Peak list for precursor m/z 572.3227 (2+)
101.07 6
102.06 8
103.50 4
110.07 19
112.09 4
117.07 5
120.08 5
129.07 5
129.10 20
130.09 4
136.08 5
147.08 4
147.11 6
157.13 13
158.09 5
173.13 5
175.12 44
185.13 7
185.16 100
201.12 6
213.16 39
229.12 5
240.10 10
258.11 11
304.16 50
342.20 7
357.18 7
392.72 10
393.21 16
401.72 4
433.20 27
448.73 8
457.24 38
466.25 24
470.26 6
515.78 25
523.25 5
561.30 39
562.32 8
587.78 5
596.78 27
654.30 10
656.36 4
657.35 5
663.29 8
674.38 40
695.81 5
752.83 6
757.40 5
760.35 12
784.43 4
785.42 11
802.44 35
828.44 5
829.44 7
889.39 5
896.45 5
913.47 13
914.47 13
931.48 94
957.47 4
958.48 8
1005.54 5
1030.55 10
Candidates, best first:
1. LVEQLKEER, 0.99
PTMs: none; Chemical formula: C49H86N14O17; Precursor mass error: +1.1 ppm; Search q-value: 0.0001
Peak assignments: a2 (185.16) | y7 (931.48) | y2 (304.16) | y1 (175.12) | y5 (674.38) | b2 (213.16) | y4 (561.30) | y7-H2O 2+ (457.24) | y6 (802.44) | y3 (433.20) | y8 2+ (515.78) | y7 2+ (466.25) | y6-NH3 2+ (393.21) | y7-NH3 (914.47) | y7-H2O (913.47) | internal-EQ (258.11) | y6-NH3 (785.42) | internal-EQ-H2O (240.10) | y8 (1030.55) | y6-H2O 2+ (392.72) | immonium E (102.06) | internal-VEQ (357.18) | b3 (342.20) | immonium Q (101.07) | b4 (470.26) | internal-VE-CO (201.12) | internal-VE (229.12) | y1-NH3 (158.09) | y5-NH3 (657.35) | y6 2+ (401.72) | y6-H2O (784.43) | immonium R-NH3 (112.09)

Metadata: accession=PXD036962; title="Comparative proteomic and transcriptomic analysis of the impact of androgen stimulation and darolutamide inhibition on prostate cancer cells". The sample under study is from Homo sapiens. Sample conditions: strain: VCaP; material: prostate cancer cell line. The protein sample was treated with trypsin for digestion. Acquired on Q Exactive Plus with HCD.